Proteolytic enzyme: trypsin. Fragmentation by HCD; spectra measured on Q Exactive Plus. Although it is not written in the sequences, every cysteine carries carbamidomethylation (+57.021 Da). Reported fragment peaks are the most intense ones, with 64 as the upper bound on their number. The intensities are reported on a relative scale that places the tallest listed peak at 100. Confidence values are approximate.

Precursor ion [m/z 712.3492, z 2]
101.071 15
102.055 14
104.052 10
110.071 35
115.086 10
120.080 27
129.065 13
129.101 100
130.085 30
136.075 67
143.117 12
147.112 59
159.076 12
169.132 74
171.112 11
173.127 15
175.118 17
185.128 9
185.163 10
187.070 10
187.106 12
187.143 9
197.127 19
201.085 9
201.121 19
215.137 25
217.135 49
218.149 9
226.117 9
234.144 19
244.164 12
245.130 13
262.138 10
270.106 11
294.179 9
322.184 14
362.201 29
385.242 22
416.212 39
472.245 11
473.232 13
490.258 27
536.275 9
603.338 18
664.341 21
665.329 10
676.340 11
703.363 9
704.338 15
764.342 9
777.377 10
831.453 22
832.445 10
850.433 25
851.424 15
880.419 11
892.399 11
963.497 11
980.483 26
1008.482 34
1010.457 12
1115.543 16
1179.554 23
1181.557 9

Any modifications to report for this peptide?
Yes, list oxidation on M5.

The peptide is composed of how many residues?
13 residues in total.

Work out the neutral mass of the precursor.
1422.684 Da = 2 × (m/z − 1.00728).

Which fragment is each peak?
147.112 y1; 234.144 y2; 362.201 y4; 490.258 y5; 603.338 y6; 831.453 y8; 1179.554 y11; 245.130 b2; 129.101 y1-H2O; 130.085 y1-NH3; 472.245 y5-H2O; 473.232 y5-NH3; 217.135 a2; 101.071 imm Q; 104.052 imm M

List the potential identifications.
LMSNM(ox)DLIQGASK [confident, 99%]